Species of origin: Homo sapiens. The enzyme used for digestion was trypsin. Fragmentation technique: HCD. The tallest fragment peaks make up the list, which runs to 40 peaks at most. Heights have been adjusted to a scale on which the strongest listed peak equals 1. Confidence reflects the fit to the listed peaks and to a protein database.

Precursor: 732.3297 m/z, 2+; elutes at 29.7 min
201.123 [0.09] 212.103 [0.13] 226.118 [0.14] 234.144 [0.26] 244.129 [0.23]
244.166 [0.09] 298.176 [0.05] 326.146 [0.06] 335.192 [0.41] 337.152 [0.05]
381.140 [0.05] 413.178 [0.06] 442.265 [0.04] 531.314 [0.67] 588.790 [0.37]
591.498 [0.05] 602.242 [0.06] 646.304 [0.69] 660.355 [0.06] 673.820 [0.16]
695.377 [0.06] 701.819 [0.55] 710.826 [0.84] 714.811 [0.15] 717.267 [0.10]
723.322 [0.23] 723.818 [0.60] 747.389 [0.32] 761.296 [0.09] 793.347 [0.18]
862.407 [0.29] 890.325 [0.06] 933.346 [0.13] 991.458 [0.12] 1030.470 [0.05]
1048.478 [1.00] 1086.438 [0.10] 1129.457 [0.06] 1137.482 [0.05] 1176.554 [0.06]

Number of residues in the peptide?
Residues: 13.

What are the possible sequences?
{"(carb)-EDKGEDSEPVTSK": 0.99}

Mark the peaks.
234.144 (y2); 335.192 (y3); 531.314 (y5); 660.355 (y6); 747.389 (y7); 862.407 (y8); 991.458 (y9); 1048.478 (y10); 588.790 (y11^2+); 646.304 (y12^2+); 602.242 (b5); 717.267 (b6); 933.346 (b8); 1129.457 (b10); 1030.470 (y10-H2O); 723.322 (p-H2O^2+); 723.818 (p-NH3^2+); 201.123 (VT internal); 244.129 (DK internal); 298.176 (PVT internal)

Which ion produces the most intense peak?
m/z 1048.478 corresponds to y10, i.e. the last 10 residues (GEDSEPVTSK), charge 1+.

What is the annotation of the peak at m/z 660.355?
The signal at m/z 660.355 is annotated y6: the last 6 residues (EPVTSK), charge 1+.

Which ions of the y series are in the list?
y2, y3, y5, y6, y7, y8, y9, y10, y11 and y12.